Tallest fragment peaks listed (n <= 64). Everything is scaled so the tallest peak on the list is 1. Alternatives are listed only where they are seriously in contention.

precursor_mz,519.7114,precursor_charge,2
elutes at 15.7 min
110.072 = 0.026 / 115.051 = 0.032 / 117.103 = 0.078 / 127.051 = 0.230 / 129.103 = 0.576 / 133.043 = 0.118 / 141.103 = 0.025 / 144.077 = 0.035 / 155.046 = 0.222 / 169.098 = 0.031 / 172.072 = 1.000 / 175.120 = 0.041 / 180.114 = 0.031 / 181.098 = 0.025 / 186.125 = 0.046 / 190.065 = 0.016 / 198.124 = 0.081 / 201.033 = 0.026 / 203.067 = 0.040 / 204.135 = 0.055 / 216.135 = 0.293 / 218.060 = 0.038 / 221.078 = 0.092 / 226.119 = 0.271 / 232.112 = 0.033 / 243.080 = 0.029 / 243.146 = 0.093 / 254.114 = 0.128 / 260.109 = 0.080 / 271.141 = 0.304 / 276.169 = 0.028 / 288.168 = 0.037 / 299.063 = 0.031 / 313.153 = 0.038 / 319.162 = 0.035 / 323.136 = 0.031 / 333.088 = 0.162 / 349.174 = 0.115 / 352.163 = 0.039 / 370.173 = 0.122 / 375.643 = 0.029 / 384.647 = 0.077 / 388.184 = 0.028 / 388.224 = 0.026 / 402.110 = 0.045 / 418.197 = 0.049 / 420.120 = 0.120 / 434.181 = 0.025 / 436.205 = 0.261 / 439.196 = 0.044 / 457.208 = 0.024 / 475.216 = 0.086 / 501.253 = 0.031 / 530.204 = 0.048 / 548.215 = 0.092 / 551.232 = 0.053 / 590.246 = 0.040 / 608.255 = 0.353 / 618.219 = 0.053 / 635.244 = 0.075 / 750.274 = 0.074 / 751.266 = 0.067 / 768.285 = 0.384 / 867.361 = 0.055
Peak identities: 221.078 is y2; 349.174 is y3; 436.205 is y4; 551.232 is y5; 608.255 is y6; 768.285 is y7; 384.647 is y7^2+; 867.361 is y8; 434.181 is y8^2+; 172.072 is b2; 271.141 is b3; 203.067 is y2-18; 418.197 is y4-18; 590.246 is y6-18; 750.274 is y7-18; 751.266 is y7-17; 375.643 is y7-18^2+; 155.046 is b2-17; 254.114 is b3-17; 144.077 is a2; 243.146 is a3; 190.065 is internal-C[Carbamidomethyl]G-28; 198.124 is internal-SK-18; 216.135 is internal-SK; 218.060 is internal-C[Carbamidomethyl]G; 232.112 is internal-VC[Carbamidomethyl]-28; 260.109 is internal-VC[Carbamidomethyl]; 333.088 is internal-C[Carbamidomethyl]GD; 388.184 is internal-GDSK; 420.120 is internal-C[Carbamidomethyl]GDS; 133.043 is immonium C(cam)
Candidates, best first:
1. GNVC[Carbamidomethyl]GDSKSD (probable, 90%)
Modifications: carbamidomethylation on C4
Calculated mass: 1037.4084 Da
Protein match: Elongation factor 1-alpha 2 (EEF1A2, Q05639)
Residues: 323-332
Species: Homo sapiens
Precursor neutral mass: 1037.408 Da
Order taken from the database: G1-N2, S9-D10

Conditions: The sample was prepared from Homo sapiens. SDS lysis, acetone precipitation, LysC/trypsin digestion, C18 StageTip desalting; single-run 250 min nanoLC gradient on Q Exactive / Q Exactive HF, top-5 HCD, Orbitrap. The sample: material: cell line; strain: OVCA433. Fragmentation method: HCD.